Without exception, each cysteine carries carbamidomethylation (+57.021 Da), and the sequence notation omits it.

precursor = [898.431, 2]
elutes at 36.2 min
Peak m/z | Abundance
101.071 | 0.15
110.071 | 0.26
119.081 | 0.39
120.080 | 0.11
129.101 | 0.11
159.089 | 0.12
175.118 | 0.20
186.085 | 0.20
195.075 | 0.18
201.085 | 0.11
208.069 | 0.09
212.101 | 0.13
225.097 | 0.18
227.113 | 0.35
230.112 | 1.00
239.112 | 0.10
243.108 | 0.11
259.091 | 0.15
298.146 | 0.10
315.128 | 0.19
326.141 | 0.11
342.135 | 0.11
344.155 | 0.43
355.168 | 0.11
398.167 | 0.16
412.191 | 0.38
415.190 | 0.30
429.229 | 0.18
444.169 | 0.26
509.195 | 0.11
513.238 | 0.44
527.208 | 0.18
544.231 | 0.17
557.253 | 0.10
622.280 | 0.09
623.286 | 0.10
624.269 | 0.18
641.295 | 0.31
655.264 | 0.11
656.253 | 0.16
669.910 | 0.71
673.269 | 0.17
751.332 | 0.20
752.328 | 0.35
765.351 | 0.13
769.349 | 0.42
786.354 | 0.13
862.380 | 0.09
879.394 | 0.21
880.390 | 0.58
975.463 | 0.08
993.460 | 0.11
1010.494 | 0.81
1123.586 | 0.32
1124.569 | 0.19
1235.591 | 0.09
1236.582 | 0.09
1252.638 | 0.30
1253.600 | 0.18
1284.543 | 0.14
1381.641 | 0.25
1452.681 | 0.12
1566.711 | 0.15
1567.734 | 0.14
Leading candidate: TQNAEEIIQQQTGGAHA (confidence 0.99)
Modifications: none
Formula: C73H118N24O29
Calculated monoisotopic mass: 1794.8497 Da
Matched intensity: 72%
Bond coverage: 13 of 16
Neutral mass: 1794.847 Da
Residues whose order the peaks leave open: T1-Q2, I8-Q9, H16-A17
Fragment matches: 227.113 [y2+], 298.146 [y3+], 355.168 [y4+], 412.191 [y5+], 513.238 [y6+], 641.295 [y7+], 769.349 [y8+], 1010.494 [y10+], 1123.586 [y11+], 1252.638 [y12+], 1381.641 [y13+], 1452.681 [y14+], 230.112 [b2+], 344.155 [b3+], 415.190 [b4+], 544.231 [b5+], 673.269 [b6+], 786.354 [b7+], 623.286 [y7-H2O+], 624.269 [y7-NH3+], 751.332 [y8-H2O+], 752.328 [y8-NH3+], 879.394 [y9-H2O+], 880.390 [y9-NH3+], 993.460 [y10-NH3+], 1235.591 [y12-NH3+], 212.101 [b2-H2O+], 326.141 [b3-H2O+], 398.167 [b4-NH3+], 527.208 [b5-NH3+], 655.264 [b6-H2O+], 656.253 [b6-NH3+], 186.085 [int NA], 201.085 [int AE], 243.108 [int QN], 259.091 [int EE], 315.128 [int NAE], 444.169 [int NAEE], 101.071 [imm(Q)], 110.071 [imm(H)]

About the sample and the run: Proteolysis: trypsin. Measurements were performed with Q Exactive HF-X as the instrument.